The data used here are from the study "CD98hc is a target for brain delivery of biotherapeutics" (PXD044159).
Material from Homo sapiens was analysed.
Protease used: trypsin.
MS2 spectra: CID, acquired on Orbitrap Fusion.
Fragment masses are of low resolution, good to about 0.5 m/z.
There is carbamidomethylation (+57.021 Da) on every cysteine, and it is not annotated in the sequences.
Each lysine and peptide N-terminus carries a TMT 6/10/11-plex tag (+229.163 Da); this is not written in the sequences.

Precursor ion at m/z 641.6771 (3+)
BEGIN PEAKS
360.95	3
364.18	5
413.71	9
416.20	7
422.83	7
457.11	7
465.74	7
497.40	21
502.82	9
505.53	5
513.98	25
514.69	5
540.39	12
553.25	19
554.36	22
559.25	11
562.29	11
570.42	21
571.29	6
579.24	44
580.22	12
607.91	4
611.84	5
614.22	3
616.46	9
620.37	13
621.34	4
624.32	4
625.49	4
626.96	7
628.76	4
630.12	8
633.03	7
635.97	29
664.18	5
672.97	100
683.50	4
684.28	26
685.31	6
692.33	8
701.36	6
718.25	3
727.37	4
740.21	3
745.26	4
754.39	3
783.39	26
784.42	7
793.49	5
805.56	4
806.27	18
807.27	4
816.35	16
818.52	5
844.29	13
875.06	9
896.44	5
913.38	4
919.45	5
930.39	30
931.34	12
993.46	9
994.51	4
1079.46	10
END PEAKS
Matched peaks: b7+ = 930.39, precursor-H2O+++ = 635.97, y5+ = 684.28, y6+ = 783.39, y9++ = 554.36, y8++ = 497.40, y4+ = 553.25, b6+ = 816.35, b10++ = 620.37, b7+ M+1 = 931.34, b14++ = 875.06, y8+ = 993.46, y6+ M+1 = 784.42, b7++ = 465.74, y3+ = 416.20, b5+ = 701.36, y5+ M+1 = 685.31, y7+ = 896.44, b13++ = 818.52, y8+ M+1 = 994.51, b7-NH3+ = 913.38, b12++ = 754.39
Peptide call: SPGVMDNPLVMHQLR
Estimated confidence: 75%
Other possibilities: APGVM[+15.9949]DNPLVMHQLR, probability 10%
The fragments do not clearly separate these candidates.
Precursor neutral mass: 1922.009 Da